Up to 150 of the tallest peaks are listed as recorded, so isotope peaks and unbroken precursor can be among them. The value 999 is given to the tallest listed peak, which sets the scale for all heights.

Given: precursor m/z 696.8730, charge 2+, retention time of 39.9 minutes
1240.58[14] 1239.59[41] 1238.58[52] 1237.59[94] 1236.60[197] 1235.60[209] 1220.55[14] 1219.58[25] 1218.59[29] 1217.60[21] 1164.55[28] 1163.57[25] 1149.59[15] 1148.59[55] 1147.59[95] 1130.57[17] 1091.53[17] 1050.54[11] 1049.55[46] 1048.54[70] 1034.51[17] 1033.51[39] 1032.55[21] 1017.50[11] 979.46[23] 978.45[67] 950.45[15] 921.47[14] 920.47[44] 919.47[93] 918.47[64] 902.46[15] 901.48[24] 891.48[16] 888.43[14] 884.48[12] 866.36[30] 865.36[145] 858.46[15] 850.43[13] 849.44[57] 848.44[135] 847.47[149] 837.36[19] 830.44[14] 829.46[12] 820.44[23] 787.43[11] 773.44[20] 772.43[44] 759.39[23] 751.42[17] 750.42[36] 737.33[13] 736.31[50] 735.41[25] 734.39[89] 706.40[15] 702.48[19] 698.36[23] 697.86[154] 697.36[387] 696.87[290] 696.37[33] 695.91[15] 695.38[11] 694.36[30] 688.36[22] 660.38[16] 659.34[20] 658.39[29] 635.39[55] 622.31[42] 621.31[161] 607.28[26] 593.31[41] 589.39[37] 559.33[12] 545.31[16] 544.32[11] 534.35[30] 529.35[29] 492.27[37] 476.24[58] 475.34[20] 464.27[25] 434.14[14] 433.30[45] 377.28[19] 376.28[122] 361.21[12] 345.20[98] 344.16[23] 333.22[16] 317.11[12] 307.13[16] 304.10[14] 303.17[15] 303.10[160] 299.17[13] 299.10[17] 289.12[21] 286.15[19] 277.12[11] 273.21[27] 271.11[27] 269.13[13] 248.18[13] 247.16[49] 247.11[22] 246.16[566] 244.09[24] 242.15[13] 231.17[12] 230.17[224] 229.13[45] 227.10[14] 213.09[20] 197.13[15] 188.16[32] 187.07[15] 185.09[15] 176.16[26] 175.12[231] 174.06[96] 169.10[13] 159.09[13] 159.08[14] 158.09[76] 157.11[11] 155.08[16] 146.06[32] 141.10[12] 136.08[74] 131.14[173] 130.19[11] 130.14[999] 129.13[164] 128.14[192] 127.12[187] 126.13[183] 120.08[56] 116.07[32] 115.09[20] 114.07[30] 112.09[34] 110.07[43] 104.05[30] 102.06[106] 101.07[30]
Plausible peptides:
1. [TMT6plex]-DFELNALN[Deamidated]AR (99%)
Mods: a TMT 6/10/11-plex tag on the N-terminus and deamidation on N8
Calculated mass: 1391.7248 Da
Precursor mass error: +4.8 ppm
Backbone bonds with an ion: 9 of 9
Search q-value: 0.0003
Precursor neutral mass: 1391.731 Da
Ions assigned:
175.12	y(1) +R
246.16	y(2) +A
545.31	y(5) +ALN[Deamidated]
772.43	y(7) +LN
901.48	y(8) +E
1048.54	y(9) +F
345.20	b(1) +[TMT6plex]-D
492.27	b(2) +F
621.31	b(3) +E
734.39	b(4) +L
848.44	b(5) +N
919.47	b(6) +A
1032.55	b(7) +L
1147.59	b(8) +N[Deamidated]
157.11	y(1)-H2O
158.09	y(1)-NH3
229.13	y(2)-NH3
344.16	y(3)-NH3
1130.57	b(8)-NH3
464.27	a(2)
593.31	a(3)
706.40	a(4)
820.44	a(5)
891.48	a(6)
688.36	parent-NH3^2+
696.87	parent^2+
159.08	N[Deamidated]A-CO internal
187.07	N[Deamidated]A internal
277.12	FE internal
299.17	LNA internal
102.06	E immonium
112.09	R-NH3 immonium
120.08	F immonium
230.17	cleaved tag
126.13	reporter ion
127.12	reporter ion
128.14	reporter ion
129.13	reporter ion
130.14	reporter ion
131.14	reporter ion
231.17	cleaved tag isotope
247.16	y(2) isotope
622.31	b(3) isotope
773.44	y(7) isotope
849.44	b(5) isotope
920.47	b(6) isotope
1049.55	y(9) isotope
1148.59	b(8) isotope
1149.59	b(8) 2nd isotope

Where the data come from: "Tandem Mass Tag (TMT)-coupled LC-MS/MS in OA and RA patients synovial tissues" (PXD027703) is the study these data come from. Source organism: Homo sapiens. Protein digestion was performed with trypsin. Instrument: Q Exactive, HCD.